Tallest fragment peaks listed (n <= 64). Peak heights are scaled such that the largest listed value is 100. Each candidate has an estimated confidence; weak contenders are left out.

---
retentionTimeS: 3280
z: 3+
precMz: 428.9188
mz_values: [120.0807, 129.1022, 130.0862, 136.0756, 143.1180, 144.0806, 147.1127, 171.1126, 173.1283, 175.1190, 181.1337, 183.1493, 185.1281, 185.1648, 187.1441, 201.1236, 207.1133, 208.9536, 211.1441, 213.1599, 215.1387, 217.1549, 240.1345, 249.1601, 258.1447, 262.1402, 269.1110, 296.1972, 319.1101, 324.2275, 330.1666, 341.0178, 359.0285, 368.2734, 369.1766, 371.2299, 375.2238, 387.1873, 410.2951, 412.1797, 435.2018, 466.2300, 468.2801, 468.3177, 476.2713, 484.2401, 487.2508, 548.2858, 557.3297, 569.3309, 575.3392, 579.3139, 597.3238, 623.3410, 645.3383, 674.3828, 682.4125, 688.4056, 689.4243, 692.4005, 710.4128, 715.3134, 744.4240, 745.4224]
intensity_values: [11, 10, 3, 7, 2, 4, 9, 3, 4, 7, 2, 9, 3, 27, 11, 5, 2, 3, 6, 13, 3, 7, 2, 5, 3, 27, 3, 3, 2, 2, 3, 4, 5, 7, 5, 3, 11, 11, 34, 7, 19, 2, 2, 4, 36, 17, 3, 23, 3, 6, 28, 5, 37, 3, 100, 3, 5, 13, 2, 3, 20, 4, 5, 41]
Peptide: KEEPLLVTIDK
Confidence: 0.99
Alternative assignments: none
Modified residues: none; Chemical formula: C58H101N13O19; Precursor error: +0.7 ppm; Backbone bonds with an ion: 9 of 10
Explained peaks:
y1-H2O	129.1022
y1-NH3	130.0862
y1	147.1127
b2-H2O	240.1345
b2	258.1447
y2	262.1402
internal PLL	324.2275
internal TID	330.1666
b3-H2O	369.1766
y3	375.2238
b3	387.1873
b4-H2O	466.2300
y4	476.2713
b4	484.2401
y5-H2O	557.3297
a5	569.3309
y5	575.3392
b5-H2O	579.3139
b5	597.3238
a6	682.4125
b6-H2O	692.4005
b6	710.4128

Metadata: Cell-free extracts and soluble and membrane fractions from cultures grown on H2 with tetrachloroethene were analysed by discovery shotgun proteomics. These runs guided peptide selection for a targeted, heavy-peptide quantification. Proteins were cut into peptides with trypsin. The mass spectrometer was Orbitrap Exploris 480.